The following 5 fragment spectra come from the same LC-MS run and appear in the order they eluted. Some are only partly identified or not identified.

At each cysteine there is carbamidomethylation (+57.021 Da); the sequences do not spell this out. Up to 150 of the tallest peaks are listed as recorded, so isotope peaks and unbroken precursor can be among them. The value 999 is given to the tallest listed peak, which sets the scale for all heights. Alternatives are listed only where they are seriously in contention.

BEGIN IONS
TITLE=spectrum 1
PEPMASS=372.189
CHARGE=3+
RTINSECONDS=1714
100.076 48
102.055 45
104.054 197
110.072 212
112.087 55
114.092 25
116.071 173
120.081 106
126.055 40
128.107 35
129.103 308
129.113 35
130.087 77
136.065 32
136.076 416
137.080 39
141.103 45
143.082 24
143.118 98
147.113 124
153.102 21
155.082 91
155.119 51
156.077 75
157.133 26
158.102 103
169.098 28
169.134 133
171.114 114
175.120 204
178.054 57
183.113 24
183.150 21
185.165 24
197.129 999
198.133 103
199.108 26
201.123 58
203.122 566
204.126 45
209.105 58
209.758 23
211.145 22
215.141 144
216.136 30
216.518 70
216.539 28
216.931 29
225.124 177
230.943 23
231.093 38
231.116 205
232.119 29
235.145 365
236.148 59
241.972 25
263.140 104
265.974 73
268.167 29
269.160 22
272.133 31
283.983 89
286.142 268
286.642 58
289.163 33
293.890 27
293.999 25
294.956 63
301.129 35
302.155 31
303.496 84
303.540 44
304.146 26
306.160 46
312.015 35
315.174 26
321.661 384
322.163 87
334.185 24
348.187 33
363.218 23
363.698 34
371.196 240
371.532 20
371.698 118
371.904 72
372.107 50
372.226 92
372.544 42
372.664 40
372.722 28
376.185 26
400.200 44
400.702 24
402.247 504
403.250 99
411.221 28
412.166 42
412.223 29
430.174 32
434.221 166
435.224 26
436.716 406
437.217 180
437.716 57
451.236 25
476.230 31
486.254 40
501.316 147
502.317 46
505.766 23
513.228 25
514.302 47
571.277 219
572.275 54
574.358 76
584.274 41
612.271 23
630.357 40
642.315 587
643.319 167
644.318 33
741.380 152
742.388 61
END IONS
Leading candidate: unidentified

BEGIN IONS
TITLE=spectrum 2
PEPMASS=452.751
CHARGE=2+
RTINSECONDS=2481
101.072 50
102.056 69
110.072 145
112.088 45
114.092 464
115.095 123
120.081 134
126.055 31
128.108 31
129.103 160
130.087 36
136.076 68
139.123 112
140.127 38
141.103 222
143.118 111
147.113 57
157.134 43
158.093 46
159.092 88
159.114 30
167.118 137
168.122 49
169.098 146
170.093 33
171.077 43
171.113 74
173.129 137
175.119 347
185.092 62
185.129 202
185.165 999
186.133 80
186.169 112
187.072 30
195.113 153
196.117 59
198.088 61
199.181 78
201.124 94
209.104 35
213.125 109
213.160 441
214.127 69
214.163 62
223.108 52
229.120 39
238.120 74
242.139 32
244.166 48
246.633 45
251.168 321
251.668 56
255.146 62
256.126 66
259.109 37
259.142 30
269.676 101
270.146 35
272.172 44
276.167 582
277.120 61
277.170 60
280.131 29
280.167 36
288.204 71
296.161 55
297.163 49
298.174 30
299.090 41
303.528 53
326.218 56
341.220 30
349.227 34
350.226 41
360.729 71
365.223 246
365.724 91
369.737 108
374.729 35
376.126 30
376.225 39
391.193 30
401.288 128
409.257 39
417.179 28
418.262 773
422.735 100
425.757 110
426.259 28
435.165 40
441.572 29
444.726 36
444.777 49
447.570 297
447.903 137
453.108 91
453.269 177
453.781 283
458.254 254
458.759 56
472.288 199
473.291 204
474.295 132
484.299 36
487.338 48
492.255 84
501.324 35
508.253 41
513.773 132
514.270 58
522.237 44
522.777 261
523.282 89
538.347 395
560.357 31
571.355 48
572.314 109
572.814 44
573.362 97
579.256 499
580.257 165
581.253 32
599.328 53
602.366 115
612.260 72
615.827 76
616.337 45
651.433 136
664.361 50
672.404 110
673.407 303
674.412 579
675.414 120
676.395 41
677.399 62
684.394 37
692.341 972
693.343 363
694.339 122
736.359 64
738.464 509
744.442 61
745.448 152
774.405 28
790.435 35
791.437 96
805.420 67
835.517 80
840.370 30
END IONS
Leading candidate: VLIGMDTR (0.95)
Peak identities: 112.088: immonium R-NH3, 158.093: y1-NH3, 175.119: y1, 185.165: a2, 186.169: a2 iso1, 213.160: b2, 214.163: b2 iso1, 259.142: y2-NH3, 276.167: y2, 277.170: y2 iso1, 391.193: y3, 417.179: IGMD internal, 522.237: y4, 579.256: y5, 580.257: y5 iso1, 692.341: y6, 693.343: y6 iso1, 805.420: y7

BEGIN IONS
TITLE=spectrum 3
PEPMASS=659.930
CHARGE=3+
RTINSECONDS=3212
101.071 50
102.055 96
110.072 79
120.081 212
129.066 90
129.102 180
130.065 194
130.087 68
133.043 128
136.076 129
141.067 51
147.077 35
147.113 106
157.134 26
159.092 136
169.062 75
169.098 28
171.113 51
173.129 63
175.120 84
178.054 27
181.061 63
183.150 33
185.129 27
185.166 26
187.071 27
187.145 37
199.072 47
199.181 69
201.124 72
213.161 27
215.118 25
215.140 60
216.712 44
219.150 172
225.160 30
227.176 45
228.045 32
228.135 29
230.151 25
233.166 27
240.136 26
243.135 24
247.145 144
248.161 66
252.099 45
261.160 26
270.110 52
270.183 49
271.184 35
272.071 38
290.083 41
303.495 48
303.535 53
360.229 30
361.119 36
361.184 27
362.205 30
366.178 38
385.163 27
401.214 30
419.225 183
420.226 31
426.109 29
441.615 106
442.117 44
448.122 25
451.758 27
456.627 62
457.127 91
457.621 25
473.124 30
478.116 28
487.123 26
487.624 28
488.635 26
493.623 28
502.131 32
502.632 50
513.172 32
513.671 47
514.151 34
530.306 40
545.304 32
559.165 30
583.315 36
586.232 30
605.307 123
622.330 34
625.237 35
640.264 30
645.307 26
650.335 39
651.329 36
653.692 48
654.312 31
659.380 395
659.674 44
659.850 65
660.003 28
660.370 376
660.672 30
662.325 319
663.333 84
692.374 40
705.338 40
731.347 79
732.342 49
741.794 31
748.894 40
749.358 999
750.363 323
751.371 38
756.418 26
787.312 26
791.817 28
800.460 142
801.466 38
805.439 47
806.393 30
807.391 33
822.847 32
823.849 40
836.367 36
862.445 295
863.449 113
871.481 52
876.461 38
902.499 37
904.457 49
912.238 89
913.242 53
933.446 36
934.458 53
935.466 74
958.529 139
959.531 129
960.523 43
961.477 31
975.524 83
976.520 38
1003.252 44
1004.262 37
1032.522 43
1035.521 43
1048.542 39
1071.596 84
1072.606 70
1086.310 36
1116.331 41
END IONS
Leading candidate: unidentified

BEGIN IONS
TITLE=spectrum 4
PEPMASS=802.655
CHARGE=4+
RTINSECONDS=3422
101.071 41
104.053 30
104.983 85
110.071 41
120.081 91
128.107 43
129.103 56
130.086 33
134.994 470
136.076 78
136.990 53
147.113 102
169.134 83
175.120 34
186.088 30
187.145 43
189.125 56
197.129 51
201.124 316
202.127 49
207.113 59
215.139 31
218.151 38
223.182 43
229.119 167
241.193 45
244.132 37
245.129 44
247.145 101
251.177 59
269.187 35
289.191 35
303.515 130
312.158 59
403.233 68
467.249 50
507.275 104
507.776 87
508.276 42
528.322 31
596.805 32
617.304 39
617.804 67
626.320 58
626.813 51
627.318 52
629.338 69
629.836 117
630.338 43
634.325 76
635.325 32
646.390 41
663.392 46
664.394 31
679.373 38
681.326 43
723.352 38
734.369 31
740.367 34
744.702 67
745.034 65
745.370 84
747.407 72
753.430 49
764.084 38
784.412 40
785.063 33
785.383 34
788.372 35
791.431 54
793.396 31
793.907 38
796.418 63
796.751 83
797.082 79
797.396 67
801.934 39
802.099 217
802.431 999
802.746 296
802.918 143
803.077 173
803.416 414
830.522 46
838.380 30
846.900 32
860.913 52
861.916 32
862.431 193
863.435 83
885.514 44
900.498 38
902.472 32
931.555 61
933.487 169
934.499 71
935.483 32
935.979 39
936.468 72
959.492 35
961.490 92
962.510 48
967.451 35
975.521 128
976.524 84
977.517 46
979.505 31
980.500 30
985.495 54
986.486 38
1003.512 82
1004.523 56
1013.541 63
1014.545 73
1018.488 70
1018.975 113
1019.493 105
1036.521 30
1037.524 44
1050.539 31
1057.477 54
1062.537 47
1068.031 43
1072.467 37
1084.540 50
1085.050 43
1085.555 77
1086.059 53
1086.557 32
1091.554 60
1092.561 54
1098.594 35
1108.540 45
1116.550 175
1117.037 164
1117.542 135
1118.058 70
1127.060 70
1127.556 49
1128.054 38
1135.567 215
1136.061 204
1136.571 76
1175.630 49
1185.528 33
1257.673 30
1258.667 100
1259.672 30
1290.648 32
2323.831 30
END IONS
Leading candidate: DIVDKYQIPIDSINTMADLEPWM(+15.99)EKVK (0.90)
Peak identities: 101.071: immonium Q, 104.053: immonium M, 129.103: y1-H2O, 130.086: y1-NH3, 136.076: immonium Y, 147.113: y1, 201.124: a2, 202.127: a2 iso1, 229.119: b2, 467.249: y7^2, 734.369: b6, 788.372: y13-H2O^2, 797.396: y13^2, 862.431: b7, 863.435: b7 iso1, 933.487: y7, 959.492: b17^2, 975.521: b8, 976.524: b8 iso1, 1062.537: y8, 1085.050: y19-CH4SO^2, 1085.555: y19-CH4SO^2 iso1, 1086.059: y19-CH4SO^2 iso2, 1086.557: y19-CH4SO^2 iso3, 1108.540: y19-NH3^2, 1117.037: y19^2, 1117.542: y19^2 iso1, 1175.630: y9, 1290.648: y10

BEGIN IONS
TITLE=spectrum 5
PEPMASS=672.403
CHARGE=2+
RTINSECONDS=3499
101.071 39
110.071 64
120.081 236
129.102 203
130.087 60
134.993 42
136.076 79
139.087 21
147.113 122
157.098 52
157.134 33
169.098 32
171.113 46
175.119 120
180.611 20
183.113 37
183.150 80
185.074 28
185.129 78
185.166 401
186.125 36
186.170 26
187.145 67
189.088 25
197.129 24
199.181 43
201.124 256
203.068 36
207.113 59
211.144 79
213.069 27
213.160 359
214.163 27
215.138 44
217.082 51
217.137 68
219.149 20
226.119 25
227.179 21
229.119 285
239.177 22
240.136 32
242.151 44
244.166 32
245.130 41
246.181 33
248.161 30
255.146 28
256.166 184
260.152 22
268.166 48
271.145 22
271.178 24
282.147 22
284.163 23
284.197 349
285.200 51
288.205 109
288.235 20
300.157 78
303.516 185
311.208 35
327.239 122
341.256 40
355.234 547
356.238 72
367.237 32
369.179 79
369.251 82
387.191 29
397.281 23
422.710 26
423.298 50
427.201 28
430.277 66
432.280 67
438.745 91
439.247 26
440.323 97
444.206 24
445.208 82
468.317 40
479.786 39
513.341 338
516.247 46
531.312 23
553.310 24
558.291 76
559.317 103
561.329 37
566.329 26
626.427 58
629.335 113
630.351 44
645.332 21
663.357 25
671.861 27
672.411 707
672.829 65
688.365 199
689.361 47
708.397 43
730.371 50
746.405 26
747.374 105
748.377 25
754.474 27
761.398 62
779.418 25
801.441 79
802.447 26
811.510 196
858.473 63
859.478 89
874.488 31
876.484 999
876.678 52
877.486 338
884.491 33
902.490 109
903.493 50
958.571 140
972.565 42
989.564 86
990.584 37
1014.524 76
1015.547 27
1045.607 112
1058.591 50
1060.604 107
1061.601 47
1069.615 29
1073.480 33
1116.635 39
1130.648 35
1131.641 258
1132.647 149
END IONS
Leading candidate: unknown

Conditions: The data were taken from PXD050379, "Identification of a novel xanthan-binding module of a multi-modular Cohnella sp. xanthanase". Sample species: Cohnella sp. Experimental condition: strain: 56 VKM B-36720; genome: JAZDQE000000000; material: culture supernatant (secretome); extract: in-gel tryptic digest. The protease used was trypsin. Acquisition details: instrument Q Exactive HF, fragmentation HCD.